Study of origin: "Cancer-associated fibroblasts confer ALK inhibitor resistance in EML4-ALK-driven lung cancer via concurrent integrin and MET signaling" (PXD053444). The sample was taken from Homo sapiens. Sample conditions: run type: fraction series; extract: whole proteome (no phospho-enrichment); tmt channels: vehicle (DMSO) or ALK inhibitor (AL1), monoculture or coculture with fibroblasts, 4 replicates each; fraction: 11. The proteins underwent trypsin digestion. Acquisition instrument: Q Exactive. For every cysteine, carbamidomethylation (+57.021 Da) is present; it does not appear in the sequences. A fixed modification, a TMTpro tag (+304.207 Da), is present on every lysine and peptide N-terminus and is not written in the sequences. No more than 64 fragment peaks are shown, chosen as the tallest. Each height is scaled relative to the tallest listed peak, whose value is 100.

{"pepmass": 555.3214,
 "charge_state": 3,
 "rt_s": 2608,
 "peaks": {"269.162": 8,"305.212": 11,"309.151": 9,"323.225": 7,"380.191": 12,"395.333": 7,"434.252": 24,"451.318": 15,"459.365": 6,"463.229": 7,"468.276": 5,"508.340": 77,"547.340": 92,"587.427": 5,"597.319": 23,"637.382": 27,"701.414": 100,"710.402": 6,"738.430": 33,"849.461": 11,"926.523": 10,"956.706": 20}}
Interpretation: ELPGPQTEGK
Assignment confidence: secure, 99%
Other contenders: none found
PTMs: only the fixed ones | Formula: C61[13C]14H124N14[15N]4O23 | Monoisotopic mass: 1662.9438 Da | Error: -0.8 ppm | Intensity explained: 80% | Measured neutral mass: 1662.942 Da
Fragment assignments: 305.21 -> tag ion, 380.19 -> int. PGPQ, 434.25 -> b1, 451.32 -> y1, 508.34 -> y2, 547.34 -> b2, 637.38 -> y3, 701.41 -> b4, 738.43 -> y4, 849.46 -> y5-NH3, 926.52 -> b6